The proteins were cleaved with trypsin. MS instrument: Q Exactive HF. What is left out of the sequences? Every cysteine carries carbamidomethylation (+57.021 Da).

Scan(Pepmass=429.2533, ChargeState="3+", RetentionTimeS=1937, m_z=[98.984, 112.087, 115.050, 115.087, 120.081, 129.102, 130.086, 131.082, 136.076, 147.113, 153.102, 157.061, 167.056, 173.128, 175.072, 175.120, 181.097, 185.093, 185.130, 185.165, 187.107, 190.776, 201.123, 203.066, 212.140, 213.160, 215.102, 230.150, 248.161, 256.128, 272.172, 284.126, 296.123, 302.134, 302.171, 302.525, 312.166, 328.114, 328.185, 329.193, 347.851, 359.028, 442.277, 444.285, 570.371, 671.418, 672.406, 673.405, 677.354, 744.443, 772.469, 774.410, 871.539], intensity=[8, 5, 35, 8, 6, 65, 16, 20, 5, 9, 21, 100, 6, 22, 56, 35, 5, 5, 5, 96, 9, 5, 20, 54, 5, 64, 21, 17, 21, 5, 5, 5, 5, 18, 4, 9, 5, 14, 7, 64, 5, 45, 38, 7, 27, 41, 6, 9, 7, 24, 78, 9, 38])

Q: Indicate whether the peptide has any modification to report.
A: Modifications to report: none.

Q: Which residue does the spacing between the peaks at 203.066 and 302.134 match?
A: The gap is 99.068, which matches valine (V), residue mass 99.068.

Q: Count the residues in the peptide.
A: The peptide is 12 residues long.

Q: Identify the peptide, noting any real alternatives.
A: SDVIVTTKLPGR 0.99

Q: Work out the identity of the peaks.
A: y7 at 772.469, y3 at 329.193, a2 at 175.072, b2 at 203.066, y6 at 671.418, y4 at 442.277, y8 at 871.539, y1 at 175.120, y5 at 570.371, b3 at 302.134, TTKL internal at 444.285, DVI internal at 328.185, y3-NH3 at 312.166, b3-H2O at 284.126, immonium R-NH3 at 112.087, VTT internal at 302.171

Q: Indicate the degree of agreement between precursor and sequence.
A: The theoretical value, m/z 429.2540, yields a relative error of -1.6 ppm.